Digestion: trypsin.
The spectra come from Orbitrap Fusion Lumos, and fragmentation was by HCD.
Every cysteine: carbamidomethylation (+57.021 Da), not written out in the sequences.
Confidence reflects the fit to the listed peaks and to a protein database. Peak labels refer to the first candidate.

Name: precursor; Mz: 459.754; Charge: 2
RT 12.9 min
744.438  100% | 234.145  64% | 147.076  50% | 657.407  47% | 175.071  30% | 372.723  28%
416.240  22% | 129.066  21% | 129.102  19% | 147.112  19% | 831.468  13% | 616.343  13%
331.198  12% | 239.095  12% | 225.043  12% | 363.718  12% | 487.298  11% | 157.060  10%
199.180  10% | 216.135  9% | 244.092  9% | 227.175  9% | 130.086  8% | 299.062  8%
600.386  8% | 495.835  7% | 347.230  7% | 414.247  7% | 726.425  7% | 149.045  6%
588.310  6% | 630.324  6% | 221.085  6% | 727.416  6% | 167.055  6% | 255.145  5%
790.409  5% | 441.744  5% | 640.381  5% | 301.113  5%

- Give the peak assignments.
  m/z 147.11: y1 +K
m/z 234.15: y2 +S
m/z 331.20: y3 +P
m/z 487.30: y4 +R
m/z 600.39: y5 +L
m/z 657.41: y6 +G
m/z 744.44: y7 +S
m/z 372.72: y7²⁺
m/z 831.47: y8 +S
m/z 416.24: y8²⁺
m/z 175.07: b2 +SS
m/z 588.31: b6
m/z 129.10: y1-H2O
m/z 130.09: y1-NH3
m/z 216.14: y2-H2O
m/z 640.38: y6-NH3
m/z 726.43: y7-H2O
m/z 727.42: y7-NH3
m/z 363.72: y7-H2O²⁺
m/z 157.06: b2-H2O
m/z 244.09: b3-H2O
m/z 301.11: b4-H2O
m/z 147.08: a2
m/z 414.25: int(SGLR)

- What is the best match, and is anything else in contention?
  1. SSSGLRPSK (0.99)

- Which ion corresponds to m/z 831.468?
  m/z 831.468 = y8; the last 8 residues (SSGLRPSK), charge 1+.

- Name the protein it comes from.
  Serine/arginine-rich splicing factor RS41 (RS41, P92966), residues 88 to 96 (other genes whose proteins hold it: 2).